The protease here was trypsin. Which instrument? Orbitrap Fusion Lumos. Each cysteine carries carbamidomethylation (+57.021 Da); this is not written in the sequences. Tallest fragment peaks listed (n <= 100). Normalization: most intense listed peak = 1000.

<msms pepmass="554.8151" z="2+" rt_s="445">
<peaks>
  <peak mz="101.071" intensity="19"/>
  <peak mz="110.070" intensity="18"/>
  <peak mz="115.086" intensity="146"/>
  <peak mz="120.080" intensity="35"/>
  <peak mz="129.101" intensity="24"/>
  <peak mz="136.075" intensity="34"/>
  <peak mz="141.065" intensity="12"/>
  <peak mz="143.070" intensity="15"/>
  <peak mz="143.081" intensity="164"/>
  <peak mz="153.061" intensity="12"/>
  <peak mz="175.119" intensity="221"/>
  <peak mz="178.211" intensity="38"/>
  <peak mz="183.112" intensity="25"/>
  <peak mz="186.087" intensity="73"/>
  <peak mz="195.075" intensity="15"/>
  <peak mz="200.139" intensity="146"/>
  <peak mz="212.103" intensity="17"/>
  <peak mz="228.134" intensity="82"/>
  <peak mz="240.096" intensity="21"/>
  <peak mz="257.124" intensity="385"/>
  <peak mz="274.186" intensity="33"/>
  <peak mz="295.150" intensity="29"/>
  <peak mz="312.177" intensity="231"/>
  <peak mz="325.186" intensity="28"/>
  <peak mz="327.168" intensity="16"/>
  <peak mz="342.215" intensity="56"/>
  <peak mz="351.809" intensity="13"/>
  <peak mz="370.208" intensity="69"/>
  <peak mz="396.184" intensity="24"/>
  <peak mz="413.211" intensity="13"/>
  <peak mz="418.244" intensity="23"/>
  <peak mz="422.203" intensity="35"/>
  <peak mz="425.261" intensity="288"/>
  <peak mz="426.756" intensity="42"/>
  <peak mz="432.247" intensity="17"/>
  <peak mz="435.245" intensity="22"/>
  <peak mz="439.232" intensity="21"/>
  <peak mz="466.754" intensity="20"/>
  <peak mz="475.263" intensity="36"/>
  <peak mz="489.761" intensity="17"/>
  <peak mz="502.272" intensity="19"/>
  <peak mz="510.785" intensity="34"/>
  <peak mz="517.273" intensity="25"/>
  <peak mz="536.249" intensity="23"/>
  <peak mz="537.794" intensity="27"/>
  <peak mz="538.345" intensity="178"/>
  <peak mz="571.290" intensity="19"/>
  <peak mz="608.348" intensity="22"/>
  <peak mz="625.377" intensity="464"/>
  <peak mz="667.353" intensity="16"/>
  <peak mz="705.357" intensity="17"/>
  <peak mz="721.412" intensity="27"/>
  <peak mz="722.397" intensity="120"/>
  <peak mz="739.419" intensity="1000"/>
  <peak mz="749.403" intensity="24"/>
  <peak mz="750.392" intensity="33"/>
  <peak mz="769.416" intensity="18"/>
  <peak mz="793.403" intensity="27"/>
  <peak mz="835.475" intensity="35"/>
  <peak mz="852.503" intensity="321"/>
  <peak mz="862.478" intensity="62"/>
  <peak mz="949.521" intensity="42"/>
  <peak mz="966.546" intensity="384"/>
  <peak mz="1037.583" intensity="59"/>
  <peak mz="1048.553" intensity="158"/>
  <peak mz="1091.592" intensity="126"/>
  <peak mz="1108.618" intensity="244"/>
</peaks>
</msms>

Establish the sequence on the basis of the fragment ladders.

From precursor m/z 554.8151 and charge 2+, the neutral mass comes to 1107.616 Da.

Series: y; read from: C-terminus; start: water plus a proton (19.018):
y1 175.119: +156.101 = R
y2 312.177: +137.058 = H
y3 425.261: +113.084 = L/I
y4 538.345: +113.084 = L/I
y5 625.377: +87.032 = S
y6 739.419: +114.042 = N
y7 852.503: +113.084 = L/I
y8 966.546: +114.043 = N
y9 1037.583: +71.037 = A
Interval from the last y ion to the full peptide (MH+): 71.04 = A

From a start of one proton (1.007), the b ions read from the N-terminal end:
b2 143.081: +142.074 = perhaps A + A
b3 257.124: +114.043 = N
b4 370.208: +113.084 = L/I

Answer: the peptide is AANLNSIIHR, with calculated mass 1107.615 Da. The masses do not tell L from I, so that choice is not read from the ladders.

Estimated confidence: 99%
Matched peaks:
739.419,y6
625.377,y5
257.124,b3
966.546,y8
852.503,y7
425.261,y3
1108.618,precursor
312.177,y2
175.119,y1
538.345,y4
143.081,b2
200.139,int. NL-CO
115.086,a2
722.397,y6-NH3
228.134,int. NL
186.087,int. AN
370.208,b4
1037.583,y9
342.215,a4
426.756,y7++
949.521,y8-NH3
475.263,y8-NH3++
835.475,y7-NH3
510.785,y9-NH3++
295.150,y2-NH3
721.412,y6-H2O
418.244,y7-NH3++
608.348,y5-NH3
240.096,b3-NH3
110.070,imm H
413.211,int. ANLN